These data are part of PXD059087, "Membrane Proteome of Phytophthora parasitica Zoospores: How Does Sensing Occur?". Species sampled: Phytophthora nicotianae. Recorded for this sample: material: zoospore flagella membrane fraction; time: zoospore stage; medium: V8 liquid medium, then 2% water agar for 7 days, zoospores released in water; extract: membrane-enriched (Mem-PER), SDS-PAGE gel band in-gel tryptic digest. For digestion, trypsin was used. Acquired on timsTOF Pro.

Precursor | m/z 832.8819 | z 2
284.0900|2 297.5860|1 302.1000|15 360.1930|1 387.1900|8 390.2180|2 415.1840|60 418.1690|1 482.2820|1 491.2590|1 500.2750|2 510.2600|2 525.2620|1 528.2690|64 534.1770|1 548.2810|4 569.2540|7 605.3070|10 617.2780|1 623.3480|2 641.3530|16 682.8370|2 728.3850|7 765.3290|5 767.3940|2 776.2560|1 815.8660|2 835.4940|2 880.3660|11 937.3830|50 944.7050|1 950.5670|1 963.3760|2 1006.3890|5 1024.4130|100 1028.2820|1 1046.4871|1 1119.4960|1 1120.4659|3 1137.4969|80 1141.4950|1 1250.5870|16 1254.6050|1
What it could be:
1) [+42.0106]-SGDLIISGDC[+57.0215]GGTNTR [very strong]
Precursor error: +1.3 ppm
Intensity explained: 94%
Bonds covered: 10 of 15
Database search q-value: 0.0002
Taxon: Phytophthora nicotianae
Measured neutral mass: 1663.749 Da
Ion assignments: [(491.2590, "y4+"), (548.2810, "y5+"), (605.3070, "y6+"), (765.3290, "y7+"), (880.3660, "y8+"), (937.3830, "y9+"), (1024.4130, "y10+"), (1137.4969, "y11+"), (569.2540, "y11++"), (1250.5870, "y12+"), (302.1000, "b3+"), (415.1840, "b4+"), (528.2690, "b5+"), (641.3530, "b6+"), (728.3850, "b7+"), (1119.4960, "y11-H2O+"), (1120.4659, "y11-NH3+"), (617.2780, "y12-NH3++"), (284.0900, "b3-H2O+"), (510.2600, "b5-H2O+"), (623.3480, "b6-H2O+"), (767.3940, "b8-H2O+"), (387.1900, "a4+"), (500.2750, "a5+")]